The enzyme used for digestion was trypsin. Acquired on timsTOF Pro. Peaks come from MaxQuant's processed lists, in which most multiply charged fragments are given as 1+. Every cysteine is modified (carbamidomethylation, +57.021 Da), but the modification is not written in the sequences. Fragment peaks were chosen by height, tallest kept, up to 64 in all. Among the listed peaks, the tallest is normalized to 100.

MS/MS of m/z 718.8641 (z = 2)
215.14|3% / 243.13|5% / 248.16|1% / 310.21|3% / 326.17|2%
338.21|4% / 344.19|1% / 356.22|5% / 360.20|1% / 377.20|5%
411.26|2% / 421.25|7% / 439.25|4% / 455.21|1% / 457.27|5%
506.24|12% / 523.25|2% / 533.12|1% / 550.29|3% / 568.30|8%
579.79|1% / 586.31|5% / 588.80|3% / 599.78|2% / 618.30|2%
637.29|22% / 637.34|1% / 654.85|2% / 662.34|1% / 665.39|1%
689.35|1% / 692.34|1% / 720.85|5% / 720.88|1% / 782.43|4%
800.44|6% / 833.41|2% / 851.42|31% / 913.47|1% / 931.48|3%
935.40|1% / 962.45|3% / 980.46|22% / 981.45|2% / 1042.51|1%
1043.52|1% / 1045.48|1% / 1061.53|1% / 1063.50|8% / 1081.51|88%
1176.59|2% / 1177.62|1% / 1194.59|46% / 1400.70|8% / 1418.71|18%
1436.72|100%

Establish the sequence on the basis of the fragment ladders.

Precursor: m/z 718.8641; charge: 2+; neutral mass: 1435.714 Da.

With water plus a proton (19.018) as the starting point, the y ladder from the C-terminus reads:
y2 248.16: +229.14 = perhaps K + T (order unknown)
y3 377.20: +129.04 = E
y4 506.24: +129.04 = E
y5 637.29: +131.05 = M
y? 851.42: +214.13 = perhaps L/I + T (order unknown)
y? 980.46: +129.04 = E
y? 1081.51: +101.05 = T
y? 1194.59: +113.08 = L/I
From the final y ion to the full peptide (MH+): 242.13 = perhaps E + L/I, or K + N (order unknown)

From the N-terminus, the b series, with one proton (1.007) as its origin:
b2 243.13: +242.12 = perhaps E + L/I, or K + N (order unknown)
b3 356.22: +113.09 = L/I
b4 457.27: +101.05 = T
b5 586.31: +129.04 = E
b? 800.44: +214.13 = perhaps L/I + T (order unknown)
b? 931.48: +131.04 = M

From these steps alone: [242.12]LTE[214.13]MEE[229.14]. Each L may be isoleucine.

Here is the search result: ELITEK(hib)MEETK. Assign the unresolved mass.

EL accounts for the 242.12 gap (calc. 242.127).
K(hib) accounts for the 214.13 gap (calc. 214.132).
TK accounts for the 229.14 gap (calc. 229.143).
Total: 1435.712 Da calculated, 1435.714 Da from the precursor.

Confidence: probable
Fragment matches: 215.14 (a2), 243.13 (b2), 248.16 (y2), 338.21 (b3-18), 356.22 (b3), 377.20 (y3), 439.25 (b4-18), 457.27 (b4), 506.24 (y4), 568.30 (b5-18), 586.31 (b5), 588.80 (y9-18^2+), 637.29 (y5), 782.43 (b6-18), 800.44 (b6), 833.41 (y6-18), 851.42 (y6), 913.47 (b7-18), 931.48 (b7), 962.45 (y7-18), 980.46 (y7), 1042.51 (b8-18), 1063.50 (y8-18), 1081.51 (y8), 1176.59 (y9-18), 1194.59 (y9), 1436.72 (parent)